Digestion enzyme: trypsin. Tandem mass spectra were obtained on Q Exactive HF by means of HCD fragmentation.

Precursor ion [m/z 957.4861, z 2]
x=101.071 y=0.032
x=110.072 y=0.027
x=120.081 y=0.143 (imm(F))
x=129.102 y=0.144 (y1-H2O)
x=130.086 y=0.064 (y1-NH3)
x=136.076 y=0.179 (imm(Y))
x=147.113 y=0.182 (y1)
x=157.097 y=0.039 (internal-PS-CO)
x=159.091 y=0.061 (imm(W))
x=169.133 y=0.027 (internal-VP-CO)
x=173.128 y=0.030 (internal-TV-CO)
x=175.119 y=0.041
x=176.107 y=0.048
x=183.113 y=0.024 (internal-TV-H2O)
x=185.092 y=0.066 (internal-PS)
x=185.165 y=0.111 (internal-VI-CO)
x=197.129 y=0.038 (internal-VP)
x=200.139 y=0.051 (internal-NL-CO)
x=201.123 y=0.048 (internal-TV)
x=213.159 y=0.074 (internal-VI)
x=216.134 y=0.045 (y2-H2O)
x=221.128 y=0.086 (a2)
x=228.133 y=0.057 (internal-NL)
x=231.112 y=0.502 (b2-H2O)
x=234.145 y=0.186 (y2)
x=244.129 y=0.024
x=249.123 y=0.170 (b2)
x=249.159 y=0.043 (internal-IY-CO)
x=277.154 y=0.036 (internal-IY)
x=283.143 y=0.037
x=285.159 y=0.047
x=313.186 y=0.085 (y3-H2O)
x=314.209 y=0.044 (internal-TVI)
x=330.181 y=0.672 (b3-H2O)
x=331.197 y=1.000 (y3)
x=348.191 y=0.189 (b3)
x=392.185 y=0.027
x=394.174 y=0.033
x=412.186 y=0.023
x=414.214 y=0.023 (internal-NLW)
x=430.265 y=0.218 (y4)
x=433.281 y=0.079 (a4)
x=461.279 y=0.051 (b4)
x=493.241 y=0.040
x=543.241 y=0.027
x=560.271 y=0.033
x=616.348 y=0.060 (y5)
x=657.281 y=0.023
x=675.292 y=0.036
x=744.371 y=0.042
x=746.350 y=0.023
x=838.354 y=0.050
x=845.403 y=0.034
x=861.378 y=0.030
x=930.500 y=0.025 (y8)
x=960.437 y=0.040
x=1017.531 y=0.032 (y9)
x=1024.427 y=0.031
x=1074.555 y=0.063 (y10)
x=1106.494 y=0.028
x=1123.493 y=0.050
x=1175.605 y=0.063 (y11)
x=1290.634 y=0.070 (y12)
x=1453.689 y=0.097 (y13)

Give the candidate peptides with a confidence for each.
- FTVIYDTGSSNLWVPSK: 99%